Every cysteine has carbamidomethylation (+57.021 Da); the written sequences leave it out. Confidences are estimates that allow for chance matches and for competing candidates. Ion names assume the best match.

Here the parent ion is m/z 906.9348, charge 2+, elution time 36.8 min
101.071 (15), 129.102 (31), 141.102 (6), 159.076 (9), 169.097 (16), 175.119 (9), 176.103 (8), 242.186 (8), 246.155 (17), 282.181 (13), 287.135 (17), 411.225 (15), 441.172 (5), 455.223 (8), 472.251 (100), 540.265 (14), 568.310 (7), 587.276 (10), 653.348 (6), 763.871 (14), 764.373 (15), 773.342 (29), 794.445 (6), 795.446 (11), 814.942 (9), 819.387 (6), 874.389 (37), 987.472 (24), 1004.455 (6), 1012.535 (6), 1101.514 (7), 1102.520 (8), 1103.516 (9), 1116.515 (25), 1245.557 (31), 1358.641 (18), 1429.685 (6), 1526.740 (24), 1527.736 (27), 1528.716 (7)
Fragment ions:
m/z 101.071: immonium Q
m/z 141.102: int. PA-CO
m/z 159.076: b(2)
m/z 169.097: int. PA
m/z 175.119: y(1)
m/z 246.155: y(2)
m/z 282.181: int. PAL
m/z 287.135: b(3)
m/z 411.225: int. PALE
m/z 455.223: b(5)
m/z 472.251: y(4)
m/z 540.265: int. PALEE
m/z 568.310: b(6)
m/z 587.276: y(5)
m/z 653.348: int. PALEEL
m/z 763.871: y(14)++
m/z 764.373: y(14)++ isotope
m/z 773.342: y(7)
m/z 819.387: y(15)-NH3++
m/z 874.389: y(8)
m/z 987.472: y(9)
m/z 1116.515: y(10)
m/z 1245.557: y(11)
m/z 1358.641: y(12)
m/z 1429.685: y(13)
m/z 1526.740: y(14)
m/z 1527.736: y(14) isotope
Best match: TGQPALEELTGEDPEAR
Confidence: high
PTMs: none
Monoisotopic mass: 1811.8537 Da
Precursor mass error: +0.7 ppm
Share of listed intensity explained: 81%
Measured neutral mass: 1811.855 Da

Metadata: Sample details: run type: standard. Dissociation method: HCD. The peptides are synthetic standards.